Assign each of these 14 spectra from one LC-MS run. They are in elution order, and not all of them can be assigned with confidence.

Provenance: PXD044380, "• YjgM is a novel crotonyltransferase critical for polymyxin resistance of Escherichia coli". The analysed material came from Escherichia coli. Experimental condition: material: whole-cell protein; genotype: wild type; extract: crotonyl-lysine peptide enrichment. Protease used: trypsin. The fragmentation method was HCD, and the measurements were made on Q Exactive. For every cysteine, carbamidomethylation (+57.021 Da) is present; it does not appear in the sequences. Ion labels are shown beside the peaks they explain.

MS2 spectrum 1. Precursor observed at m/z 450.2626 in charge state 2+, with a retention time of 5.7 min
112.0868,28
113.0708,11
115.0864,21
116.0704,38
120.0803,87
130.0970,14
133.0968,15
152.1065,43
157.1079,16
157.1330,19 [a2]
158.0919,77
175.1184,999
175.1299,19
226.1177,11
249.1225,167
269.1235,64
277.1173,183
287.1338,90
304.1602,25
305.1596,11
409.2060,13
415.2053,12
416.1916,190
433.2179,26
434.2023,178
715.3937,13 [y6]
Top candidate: ALKEGVSK(cr)
Posterior probability: 35%
Measured neutral mass: 898.511 Da

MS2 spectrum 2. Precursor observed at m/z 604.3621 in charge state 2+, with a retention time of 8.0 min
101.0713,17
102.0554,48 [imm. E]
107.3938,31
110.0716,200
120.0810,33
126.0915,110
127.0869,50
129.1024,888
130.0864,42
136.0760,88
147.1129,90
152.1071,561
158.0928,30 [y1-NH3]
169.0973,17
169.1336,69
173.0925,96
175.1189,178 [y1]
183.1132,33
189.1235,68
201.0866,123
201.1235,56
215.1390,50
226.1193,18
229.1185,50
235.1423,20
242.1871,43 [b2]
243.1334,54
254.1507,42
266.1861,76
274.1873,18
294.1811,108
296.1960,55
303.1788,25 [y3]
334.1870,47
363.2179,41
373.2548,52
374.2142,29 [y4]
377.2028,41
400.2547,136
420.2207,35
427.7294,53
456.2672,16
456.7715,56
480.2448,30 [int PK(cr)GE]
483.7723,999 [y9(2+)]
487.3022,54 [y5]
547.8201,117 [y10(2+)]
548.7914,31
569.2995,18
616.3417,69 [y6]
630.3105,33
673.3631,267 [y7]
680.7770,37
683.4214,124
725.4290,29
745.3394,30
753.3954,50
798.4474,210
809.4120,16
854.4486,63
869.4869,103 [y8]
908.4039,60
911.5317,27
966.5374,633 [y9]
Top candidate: IKPK(cr)GEIAGAR
Posterior probability: 90%
Cleavages seen: 9 of 10 | Measured neutral mass: 1206.710 Da

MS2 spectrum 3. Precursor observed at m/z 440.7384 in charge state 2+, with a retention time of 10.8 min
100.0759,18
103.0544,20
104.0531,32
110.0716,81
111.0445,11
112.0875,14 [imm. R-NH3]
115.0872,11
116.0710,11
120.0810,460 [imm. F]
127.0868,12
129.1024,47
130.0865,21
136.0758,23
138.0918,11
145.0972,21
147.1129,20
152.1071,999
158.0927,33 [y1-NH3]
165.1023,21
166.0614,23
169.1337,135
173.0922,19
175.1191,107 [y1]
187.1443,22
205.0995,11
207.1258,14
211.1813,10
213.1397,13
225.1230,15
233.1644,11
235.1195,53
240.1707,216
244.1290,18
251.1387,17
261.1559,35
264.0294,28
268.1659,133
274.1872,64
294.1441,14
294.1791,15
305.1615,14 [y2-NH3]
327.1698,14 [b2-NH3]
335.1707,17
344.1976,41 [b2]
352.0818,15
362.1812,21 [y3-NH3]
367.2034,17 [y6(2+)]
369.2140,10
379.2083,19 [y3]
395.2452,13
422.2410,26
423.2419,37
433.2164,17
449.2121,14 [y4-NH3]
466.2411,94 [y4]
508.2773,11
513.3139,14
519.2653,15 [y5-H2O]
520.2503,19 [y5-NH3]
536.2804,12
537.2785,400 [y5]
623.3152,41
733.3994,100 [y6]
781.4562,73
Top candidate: FK(cr)ASGFR
Posterior probability: 90%
Cleavages seen: 5 of 6 | Measured neutral mass: 879.462 Da

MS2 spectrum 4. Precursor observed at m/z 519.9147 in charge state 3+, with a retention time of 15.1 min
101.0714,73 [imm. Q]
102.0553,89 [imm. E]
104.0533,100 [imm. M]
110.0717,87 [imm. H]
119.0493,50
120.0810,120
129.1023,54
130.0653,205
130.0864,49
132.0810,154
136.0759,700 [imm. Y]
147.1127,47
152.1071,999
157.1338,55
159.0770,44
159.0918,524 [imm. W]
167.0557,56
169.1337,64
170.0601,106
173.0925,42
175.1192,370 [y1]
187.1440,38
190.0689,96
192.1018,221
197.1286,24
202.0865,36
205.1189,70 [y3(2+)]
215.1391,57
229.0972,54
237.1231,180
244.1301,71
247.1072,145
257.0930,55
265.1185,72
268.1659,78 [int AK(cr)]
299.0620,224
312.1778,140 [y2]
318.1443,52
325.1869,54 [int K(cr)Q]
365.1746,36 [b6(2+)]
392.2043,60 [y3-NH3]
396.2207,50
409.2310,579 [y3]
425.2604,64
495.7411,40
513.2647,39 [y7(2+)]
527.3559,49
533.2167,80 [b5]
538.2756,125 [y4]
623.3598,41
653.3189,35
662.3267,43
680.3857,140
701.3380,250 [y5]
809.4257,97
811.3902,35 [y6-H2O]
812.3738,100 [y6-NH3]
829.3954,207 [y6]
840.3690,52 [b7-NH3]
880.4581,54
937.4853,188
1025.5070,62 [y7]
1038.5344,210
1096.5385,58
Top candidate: WSGMAK(cr)QYEPHR
Posterior probability: 90%
Cleavages seen: 7 of 11 | Measured neutral mass: 1556.722 Da

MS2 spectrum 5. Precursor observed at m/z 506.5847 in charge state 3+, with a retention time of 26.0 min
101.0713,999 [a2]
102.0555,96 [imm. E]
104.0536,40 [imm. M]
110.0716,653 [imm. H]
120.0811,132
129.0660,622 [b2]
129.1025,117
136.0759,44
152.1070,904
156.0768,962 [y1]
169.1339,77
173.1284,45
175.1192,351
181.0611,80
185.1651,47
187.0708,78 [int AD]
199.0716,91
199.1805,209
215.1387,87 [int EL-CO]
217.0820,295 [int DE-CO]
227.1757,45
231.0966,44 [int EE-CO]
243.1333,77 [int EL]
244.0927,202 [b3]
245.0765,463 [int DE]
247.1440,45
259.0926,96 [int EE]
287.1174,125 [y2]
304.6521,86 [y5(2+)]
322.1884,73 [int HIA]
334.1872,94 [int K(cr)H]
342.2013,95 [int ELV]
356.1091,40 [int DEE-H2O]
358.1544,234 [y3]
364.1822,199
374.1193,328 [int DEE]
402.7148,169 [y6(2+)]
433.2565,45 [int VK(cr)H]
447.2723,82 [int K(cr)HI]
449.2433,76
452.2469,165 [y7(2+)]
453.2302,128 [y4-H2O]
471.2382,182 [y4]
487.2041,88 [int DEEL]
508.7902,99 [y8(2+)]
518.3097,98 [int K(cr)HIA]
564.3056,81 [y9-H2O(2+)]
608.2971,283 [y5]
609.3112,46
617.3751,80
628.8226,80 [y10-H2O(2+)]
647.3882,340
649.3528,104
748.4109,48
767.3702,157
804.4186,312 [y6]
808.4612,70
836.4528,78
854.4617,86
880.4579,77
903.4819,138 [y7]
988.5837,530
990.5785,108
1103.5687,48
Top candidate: GADEELVK(cr)HIAMH
Posterior probability: 90%
Cleavages seen: 10 of 12 | Measured neutral mass: 1516.732 Da

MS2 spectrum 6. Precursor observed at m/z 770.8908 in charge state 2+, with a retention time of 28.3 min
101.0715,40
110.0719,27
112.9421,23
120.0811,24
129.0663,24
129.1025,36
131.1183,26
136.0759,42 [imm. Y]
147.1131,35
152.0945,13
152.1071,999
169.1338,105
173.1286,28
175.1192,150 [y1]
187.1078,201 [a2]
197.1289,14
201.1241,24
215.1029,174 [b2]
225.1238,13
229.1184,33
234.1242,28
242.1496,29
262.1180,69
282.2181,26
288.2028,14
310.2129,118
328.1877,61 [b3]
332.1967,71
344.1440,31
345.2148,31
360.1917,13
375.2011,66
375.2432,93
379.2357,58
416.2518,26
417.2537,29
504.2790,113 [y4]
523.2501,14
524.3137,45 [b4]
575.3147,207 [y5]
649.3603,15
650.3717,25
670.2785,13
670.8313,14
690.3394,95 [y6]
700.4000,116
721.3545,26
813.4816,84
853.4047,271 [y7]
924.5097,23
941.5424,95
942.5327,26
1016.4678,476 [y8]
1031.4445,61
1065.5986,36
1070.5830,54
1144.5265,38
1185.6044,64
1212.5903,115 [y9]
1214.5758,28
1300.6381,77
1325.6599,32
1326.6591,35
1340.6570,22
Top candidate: DVLK(cr)YYDAETVR isolated at M+1
Posterior probability: 90%
Cleavages seen: 8 of 11 | Measured neutral mass: 1539.767 Da (M+1 peak)

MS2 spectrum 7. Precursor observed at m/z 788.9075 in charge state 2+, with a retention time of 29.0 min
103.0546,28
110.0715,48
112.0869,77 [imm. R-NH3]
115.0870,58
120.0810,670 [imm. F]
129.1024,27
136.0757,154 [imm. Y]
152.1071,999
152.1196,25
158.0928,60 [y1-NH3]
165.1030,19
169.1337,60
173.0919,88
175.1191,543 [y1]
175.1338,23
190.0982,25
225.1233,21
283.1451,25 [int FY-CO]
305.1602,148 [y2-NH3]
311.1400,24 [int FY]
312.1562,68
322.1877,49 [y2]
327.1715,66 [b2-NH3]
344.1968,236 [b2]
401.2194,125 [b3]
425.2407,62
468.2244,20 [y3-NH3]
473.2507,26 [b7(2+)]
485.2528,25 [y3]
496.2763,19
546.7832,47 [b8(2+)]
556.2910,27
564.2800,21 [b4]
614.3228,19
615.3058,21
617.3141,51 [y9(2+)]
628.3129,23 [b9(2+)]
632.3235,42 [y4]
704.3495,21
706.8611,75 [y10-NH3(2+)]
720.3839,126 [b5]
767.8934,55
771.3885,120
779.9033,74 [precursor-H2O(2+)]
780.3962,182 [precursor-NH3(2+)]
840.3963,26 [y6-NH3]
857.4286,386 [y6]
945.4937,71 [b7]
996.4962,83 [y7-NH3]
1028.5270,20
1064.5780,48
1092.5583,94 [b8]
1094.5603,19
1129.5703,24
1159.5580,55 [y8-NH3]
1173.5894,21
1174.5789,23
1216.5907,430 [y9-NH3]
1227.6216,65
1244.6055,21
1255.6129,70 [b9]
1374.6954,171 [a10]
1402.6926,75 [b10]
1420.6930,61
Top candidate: FK(cr)GYRPQFYFR
Posterior probability: 90%
Cleavages seen: 8 of 10 | Measured neutral mass: 1575.800 Da

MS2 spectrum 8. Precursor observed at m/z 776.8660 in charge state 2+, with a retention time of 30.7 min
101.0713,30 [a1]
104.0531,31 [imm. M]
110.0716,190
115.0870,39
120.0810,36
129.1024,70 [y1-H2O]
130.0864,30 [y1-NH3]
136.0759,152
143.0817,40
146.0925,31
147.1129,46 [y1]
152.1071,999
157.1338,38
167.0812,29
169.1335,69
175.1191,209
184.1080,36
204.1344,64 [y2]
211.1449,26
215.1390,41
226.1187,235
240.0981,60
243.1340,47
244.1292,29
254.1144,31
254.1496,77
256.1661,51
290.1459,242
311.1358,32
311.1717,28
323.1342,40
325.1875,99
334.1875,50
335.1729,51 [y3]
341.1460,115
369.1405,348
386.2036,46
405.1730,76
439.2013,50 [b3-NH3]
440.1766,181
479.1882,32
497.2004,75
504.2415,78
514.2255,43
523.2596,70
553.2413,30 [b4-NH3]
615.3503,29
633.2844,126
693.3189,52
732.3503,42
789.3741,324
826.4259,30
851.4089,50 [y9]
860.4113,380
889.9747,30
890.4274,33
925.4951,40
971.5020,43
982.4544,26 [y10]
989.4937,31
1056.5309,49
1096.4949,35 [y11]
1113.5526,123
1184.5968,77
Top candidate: QMK(cr)NMGGMASLMGK isolated at M+1
Posterior probability: 40%
Measured neutral mass: 1551.717 Da (M+1 peak)

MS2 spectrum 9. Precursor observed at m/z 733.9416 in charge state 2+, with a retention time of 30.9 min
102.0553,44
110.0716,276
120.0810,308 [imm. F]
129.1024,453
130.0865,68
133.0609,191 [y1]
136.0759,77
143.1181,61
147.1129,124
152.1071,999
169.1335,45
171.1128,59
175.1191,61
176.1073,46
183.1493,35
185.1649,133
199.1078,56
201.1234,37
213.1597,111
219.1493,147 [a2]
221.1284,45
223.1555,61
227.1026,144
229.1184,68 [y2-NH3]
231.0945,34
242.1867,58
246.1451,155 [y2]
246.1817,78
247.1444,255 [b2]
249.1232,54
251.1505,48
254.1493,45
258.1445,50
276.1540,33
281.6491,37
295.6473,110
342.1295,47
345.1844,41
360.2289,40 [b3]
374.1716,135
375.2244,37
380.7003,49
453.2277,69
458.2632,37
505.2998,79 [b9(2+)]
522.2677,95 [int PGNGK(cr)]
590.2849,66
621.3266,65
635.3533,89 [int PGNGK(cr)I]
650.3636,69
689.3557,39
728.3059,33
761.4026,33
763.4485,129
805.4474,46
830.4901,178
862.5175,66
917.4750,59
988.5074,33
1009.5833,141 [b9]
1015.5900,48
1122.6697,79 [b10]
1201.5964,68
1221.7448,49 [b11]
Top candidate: VFIKPGNGK(cr)IVIN
Posterior probability: 90%
Cleavages seen: 6 of 12 | Measured neutral mass: 1465.869 Da

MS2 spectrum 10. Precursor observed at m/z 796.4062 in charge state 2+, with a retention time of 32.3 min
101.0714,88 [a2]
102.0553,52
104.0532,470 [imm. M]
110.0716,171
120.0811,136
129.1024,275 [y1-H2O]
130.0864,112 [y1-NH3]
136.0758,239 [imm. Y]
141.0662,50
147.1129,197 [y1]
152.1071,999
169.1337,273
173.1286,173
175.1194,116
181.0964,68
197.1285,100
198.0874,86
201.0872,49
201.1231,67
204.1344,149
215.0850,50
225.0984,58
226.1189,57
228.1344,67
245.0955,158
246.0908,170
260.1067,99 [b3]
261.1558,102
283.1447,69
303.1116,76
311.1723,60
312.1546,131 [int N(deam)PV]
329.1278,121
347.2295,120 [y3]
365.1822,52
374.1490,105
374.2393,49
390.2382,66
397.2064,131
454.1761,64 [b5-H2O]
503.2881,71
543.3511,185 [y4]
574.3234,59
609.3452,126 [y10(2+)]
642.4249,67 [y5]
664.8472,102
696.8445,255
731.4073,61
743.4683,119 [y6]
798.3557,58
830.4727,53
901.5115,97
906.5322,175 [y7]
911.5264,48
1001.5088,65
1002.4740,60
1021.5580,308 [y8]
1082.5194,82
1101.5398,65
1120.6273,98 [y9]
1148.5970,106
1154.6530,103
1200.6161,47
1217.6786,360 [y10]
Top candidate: AGMN(deam)PVDYTVK(cr)SLK
Posterior probability: 60%
Close rivals: AGMNPVDYTVK(cr)SLK isolated at M+1 [30%]
Measured neutral mass: 1590.798 Da

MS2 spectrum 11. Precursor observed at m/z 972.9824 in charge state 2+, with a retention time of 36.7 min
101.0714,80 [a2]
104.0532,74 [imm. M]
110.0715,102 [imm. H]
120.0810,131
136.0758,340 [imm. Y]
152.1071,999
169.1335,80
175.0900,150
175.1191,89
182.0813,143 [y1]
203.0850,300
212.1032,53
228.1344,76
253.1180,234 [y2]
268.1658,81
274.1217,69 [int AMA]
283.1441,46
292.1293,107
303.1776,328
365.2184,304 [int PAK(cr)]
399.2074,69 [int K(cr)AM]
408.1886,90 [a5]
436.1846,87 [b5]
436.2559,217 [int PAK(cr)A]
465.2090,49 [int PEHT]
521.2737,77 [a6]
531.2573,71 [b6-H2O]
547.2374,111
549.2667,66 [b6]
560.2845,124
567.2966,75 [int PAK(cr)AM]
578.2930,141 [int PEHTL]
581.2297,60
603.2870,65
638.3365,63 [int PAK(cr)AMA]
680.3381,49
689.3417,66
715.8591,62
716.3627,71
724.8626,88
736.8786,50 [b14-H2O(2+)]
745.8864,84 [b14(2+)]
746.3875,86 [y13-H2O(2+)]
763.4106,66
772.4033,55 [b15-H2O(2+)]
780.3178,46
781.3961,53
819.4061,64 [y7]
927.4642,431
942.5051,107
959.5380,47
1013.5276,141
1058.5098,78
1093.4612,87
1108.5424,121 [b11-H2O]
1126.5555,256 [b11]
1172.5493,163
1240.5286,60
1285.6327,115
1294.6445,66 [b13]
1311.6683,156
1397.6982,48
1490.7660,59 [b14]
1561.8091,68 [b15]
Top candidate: GASGYLPEHTLPAK(cr)AMAY
Posterior probability: 40%
Measured neutral mass: 1943.950 Da

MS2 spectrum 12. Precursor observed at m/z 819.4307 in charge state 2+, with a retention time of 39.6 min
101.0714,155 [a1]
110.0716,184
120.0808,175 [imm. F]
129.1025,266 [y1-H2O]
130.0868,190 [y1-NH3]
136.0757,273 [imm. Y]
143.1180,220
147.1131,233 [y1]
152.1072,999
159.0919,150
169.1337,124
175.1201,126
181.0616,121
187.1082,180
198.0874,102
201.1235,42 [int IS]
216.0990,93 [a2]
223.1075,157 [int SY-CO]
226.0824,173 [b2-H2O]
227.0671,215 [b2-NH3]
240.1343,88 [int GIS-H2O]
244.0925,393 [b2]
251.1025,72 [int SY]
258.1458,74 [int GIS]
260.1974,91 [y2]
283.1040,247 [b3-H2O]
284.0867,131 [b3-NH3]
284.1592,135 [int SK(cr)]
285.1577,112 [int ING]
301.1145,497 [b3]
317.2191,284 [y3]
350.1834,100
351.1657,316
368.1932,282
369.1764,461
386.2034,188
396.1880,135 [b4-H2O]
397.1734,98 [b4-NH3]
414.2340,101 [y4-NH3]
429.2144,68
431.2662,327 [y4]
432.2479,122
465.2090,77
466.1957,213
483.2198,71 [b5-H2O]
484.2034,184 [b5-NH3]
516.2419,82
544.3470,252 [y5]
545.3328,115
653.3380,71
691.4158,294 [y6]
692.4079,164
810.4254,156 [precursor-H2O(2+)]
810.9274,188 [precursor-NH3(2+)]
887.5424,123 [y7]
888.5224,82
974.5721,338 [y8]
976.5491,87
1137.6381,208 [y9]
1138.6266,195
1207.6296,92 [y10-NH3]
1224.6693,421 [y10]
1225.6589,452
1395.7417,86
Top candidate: QN(deam)GISYSK(cr)FINGLK
Posterior probability: 90%
Cleavages seen: 12 of 13 | Measured neutral mass: 1636.847 Da

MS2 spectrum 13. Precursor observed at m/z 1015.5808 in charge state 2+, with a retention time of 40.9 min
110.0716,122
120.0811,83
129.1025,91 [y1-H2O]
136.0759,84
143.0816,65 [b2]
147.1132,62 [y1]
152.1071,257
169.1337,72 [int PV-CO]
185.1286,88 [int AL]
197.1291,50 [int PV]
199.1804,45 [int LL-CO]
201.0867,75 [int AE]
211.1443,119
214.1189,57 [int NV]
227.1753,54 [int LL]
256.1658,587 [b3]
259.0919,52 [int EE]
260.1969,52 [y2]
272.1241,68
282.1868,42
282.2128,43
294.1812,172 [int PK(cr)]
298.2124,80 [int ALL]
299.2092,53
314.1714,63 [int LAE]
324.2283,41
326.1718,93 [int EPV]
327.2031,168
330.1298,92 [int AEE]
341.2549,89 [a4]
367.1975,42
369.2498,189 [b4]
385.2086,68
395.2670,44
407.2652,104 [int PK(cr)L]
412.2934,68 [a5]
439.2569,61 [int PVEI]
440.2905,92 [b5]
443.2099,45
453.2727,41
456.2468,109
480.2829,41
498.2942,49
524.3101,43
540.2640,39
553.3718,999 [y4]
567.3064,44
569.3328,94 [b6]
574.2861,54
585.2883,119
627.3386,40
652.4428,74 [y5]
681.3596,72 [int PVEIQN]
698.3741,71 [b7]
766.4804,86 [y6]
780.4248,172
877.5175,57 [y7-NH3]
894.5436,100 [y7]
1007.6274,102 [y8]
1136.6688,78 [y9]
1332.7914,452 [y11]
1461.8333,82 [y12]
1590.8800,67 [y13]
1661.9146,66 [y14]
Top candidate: AALLAEEPVEIQNVPK(cr)LK
Posterior probability: 90%
Cleavages seen: 14 of 17 | Measured neutral mass: 2029.147 Da

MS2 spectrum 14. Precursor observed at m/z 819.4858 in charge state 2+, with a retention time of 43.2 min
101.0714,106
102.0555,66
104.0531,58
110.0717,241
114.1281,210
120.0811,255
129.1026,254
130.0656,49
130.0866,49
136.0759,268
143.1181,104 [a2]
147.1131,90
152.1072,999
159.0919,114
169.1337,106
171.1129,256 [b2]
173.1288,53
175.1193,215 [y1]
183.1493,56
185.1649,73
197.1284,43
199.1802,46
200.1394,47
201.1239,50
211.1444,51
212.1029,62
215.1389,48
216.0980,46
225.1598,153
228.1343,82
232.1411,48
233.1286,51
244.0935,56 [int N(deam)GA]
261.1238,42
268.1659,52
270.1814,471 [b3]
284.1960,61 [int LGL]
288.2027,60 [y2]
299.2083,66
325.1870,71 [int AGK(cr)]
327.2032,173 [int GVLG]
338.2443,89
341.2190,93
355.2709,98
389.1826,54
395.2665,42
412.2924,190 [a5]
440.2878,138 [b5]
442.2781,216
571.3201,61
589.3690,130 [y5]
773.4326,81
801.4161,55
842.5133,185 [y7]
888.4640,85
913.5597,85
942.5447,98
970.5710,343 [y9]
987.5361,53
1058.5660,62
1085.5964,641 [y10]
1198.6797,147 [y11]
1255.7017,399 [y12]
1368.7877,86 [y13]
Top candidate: IGVLGLN(deam)GAGK(cr)STLLR
Posterior probability: 90%
Cleavages seen: 10 of 15 | Measured neutral mass: 1636.957 Da